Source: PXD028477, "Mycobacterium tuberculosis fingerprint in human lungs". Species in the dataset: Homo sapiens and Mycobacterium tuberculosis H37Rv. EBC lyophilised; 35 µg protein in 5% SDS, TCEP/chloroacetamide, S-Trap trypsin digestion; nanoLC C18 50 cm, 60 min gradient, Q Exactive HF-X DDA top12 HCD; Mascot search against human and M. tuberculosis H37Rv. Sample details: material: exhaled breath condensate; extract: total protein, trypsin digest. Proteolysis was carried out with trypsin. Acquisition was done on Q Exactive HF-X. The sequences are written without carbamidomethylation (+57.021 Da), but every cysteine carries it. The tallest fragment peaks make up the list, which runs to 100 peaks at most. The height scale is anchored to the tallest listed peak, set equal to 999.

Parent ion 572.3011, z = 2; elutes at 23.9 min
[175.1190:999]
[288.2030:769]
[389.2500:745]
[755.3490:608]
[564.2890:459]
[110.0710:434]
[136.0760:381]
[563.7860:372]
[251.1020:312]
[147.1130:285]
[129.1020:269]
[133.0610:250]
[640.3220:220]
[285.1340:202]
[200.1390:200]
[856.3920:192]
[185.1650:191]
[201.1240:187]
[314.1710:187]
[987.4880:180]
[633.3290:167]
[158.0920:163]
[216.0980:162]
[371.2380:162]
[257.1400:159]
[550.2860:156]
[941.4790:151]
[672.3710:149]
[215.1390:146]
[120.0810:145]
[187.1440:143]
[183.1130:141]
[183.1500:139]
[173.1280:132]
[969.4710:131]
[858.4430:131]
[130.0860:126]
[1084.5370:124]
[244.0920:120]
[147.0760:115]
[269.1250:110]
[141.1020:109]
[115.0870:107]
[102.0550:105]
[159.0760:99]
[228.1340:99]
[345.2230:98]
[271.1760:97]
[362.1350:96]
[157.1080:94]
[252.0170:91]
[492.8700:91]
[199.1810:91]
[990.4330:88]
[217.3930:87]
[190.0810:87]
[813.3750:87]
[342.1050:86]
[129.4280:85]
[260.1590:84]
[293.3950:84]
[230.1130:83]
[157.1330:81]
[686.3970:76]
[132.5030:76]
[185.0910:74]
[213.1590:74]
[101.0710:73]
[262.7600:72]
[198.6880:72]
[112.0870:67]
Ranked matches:
  REWPADTIR, confident
Elemental formula: C50H78N16O15
Theoretical neutral mass: 1142.5833 Da
Error: +3.8 ppm
Share of listed intensity explained: 45%
Bond coverage: 7 of 8
Neutral mass: 1142.588 Da
Annotation:
imm(E): 102.0550
imm(R-NH3): 112.0870
y1-H2O: 157.1080
y1-NH3: 158.0920
y1: 175.1190
b2-NH3: 269.1250
y2-NH3: 271.1760
y2: 288.2030
y3-H2O: 371.2380
y3: 389.2500
prec-NH3++: 563.7860
prec-NH3++ isotope: 564.2890
b5: 640.3220
y6: 672.3710
b6: 755.3490
b7: 856.3920
y7: 858.4430
a8: 941.4790
b8: 969.4710
y8: 987.4880